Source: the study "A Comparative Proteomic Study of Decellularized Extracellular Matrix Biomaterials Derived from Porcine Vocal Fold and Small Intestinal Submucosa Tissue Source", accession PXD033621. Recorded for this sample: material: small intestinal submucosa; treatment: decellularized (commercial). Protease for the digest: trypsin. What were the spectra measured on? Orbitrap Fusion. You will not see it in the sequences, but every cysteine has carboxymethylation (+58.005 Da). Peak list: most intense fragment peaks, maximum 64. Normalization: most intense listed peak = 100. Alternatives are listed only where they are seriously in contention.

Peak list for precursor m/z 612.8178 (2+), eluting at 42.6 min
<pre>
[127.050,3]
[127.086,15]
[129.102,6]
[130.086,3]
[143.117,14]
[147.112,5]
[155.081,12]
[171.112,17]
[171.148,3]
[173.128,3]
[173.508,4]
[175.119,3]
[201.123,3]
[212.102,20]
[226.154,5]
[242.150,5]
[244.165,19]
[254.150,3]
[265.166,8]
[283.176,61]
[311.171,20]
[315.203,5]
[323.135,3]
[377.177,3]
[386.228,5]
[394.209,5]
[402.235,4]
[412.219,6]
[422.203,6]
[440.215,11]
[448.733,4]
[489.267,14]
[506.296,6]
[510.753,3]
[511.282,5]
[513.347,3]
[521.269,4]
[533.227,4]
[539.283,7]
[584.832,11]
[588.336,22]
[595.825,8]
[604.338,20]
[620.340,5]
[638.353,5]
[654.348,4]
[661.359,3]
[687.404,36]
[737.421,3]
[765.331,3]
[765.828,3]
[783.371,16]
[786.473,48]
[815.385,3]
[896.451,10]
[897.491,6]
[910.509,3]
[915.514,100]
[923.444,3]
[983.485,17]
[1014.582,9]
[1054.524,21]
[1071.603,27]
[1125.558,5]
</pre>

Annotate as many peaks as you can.
y1 = 147.112, y4 = 506.296, y5 = 620.340, y6 = 783.371, y7 = 896.451, y7++ = 448.733, y8 = 983.485, y9 = 1054.524, y10 = 1125.558, b2 = 171.112, b3 = 242.150, y1-H2O = 129.102, y1-NH3 = 130.086, y4-NH3 = 489.267, y7-NH3++ = 440.215, b4-H2O = 311.171, a2 = 143.117

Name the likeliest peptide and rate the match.
  VAASIM[+31.9898]NPYVK, 90%